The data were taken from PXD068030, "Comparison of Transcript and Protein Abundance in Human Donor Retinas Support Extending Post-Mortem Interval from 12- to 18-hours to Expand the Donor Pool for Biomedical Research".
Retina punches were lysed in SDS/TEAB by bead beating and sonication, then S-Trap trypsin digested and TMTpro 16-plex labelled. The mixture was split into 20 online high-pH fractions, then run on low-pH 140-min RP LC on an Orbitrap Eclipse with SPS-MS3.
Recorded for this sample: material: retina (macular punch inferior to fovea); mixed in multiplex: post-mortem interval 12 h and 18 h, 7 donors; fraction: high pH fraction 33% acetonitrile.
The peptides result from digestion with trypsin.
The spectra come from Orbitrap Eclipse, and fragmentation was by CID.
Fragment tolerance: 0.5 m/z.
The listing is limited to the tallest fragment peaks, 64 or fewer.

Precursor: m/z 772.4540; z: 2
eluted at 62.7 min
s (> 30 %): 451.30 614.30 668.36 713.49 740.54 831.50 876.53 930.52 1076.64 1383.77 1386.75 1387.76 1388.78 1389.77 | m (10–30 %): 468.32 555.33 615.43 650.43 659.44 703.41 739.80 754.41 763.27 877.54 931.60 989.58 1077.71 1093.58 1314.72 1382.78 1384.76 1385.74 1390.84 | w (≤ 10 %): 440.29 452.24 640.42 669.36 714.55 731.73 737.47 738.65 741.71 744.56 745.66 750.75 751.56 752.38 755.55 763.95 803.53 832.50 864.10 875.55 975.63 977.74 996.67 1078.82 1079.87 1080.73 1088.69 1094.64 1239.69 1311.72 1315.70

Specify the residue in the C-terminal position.
Lysine, i.e. K.

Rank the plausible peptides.
1. [+304.2071]-YSIYVYK[+304.2071]: confident

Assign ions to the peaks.
614.30 -> y2, 876.53 -> y4, 930.52 -> b5, 1076.64 -> y6, 668.36 -> b3, 831.50 -> b4, 451.30 -> y1, 713.49 -> y3, 1093.58 -> b6, 468.32 -> b1, 555.33 -> b2, 763.27 -> parent-H2O^2, 1077.71 -> y6 M+1, 650.43 -> b3-H2O, 989.58 -> y5, 931.60 -> b5 M+1, 615.43 -> y2 M+1, 877.54 -> y4 M+1, 1094.64 -> b6 M+1, 440.29 -> a1, 832.50 -> b4 M+1, 640.42 -> a3, 714.55 -> y3 M+1, 669.36 -> b3 M+1, 452.24 -> y1 M+1, 803.53 -> a4

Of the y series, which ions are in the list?
y1, y2, y3, y4, y5 and y6.

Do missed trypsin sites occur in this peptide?
None present.